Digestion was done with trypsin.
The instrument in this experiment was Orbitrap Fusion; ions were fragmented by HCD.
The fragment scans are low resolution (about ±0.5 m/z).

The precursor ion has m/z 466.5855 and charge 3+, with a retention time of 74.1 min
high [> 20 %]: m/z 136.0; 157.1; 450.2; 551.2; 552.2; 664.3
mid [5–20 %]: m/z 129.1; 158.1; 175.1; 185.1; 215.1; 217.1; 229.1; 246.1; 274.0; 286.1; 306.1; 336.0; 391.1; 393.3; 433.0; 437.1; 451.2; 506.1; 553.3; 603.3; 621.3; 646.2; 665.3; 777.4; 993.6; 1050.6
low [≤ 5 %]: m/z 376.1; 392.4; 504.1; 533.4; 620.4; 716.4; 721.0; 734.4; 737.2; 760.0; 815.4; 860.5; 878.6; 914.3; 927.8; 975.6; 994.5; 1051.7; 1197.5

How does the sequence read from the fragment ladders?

With m/z 466.5855 and charge 3+, the precursor has a neutral mass of 1396.735 Da.

y ladder (C-terminus first), start = water + proton (19.018):
y1 175.1: +156.1 = R
y2 246.1: +71.0 = A
y3 393.3: +147.2 = F
y4 450.2: +56.9 = G
y5 551.2: +101.0 = T
y7 777.4: +226.2 = a gap (could be E + P, or L/I + L/I, in either order)
y8 878.6: +101.2 = T
y9 993.6: +115.0 = D
y10 1050.6: +57.0 = G
What is left from the last y ion to MH+: 347.1 = a gap, not read here

Take a proton (1.007) as the start and read the b series from the N-terminus:
b2 185.1: +184.1 = a gap (could be A + L/I, or P + S, in either order)
b? 621.3: +436.2 = a gap, not read here
b? 734.4: +113.1 = L/I

Joining the ladders at b 185.1 and y 1050.6: 163.0 = Y
Joining the ladders at b 734.4 and y 551.2: 113.1 = L/I

Sequence with mass gaps: [gap 184.1]YGDTLLTGFAR. L stands for leucine or isoleucine, which have the same mass.

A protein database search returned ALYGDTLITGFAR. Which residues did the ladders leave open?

184.1 = AL (calculated 184.121)
The whole peptide comes to 1396.735 Da, against 1396.735 measured.

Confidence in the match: 0.99
Assigned peaks: 175.1 = y1 | 246.1 = y2 | 393.3 = y3 | 450.2 = y4 | 551.2 = y5 | 777.4 = y7 | 878.6 = y8 | 993.6 = y9 | 1050.6 = y10 | 185.1 = b2 | 621.3 = b6 | 734.4 = b7 | 229.1 = y2-NH3 | 533.4 = y5-H2O | 716.4 = b7-H2O | 157.1 = a2 or y1-H2O | 603.3 = b6-H2O or b12-H2O++ | 664.3 = y6 or y12++ | 136.0 = immonium Y | 451.2 = y4 13C | 552.2 = y5 13C | 994.5 = y9 13C | 1051.7 = y10 13C